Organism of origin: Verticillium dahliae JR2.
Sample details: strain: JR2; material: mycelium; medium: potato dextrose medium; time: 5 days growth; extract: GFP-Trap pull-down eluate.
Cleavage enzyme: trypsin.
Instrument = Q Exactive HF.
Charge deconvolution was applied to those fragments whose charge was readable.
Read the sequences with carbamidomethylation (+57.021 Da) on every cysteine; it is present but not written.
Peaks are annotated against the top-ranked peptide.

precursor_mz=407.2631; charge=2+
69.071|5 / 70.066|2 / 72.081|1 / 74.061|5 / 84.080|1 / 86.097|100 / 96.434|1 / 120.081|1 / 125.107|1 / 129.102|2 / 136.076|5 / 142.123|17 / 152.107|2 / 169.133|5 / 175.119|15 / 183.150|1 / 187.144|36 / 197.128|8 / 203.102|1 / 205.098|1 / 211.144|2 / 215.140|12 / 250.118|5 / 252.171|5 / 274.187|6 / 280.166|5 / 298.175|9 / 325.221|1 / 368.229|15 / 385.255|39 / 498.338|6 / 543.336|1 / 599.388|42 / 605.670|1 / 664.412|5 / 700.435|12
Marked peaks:
y1	175.119
y3	385.255
y4	498.338
y5	599.388
y6	700.435
b2	215.140
y3-NH3	368.229
b2-H2O	197.128
b3-H2O	298.175
a2	187.144
int. IP-CO	183.150
int. TT	203.102
int. IP	211.144
imm(P)	70.066
imm(T)	74.061
imm(L/I)	86.097
Sequences that fit:
1) ITTIPLR | 99%
Mods: none | Calculated monoisotopic mass: 812.5120 Da | Matched intensity: 81% | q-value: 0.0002 | Organism: Verticillium dahliae | Residues whose order the peaks leave open: P5-L6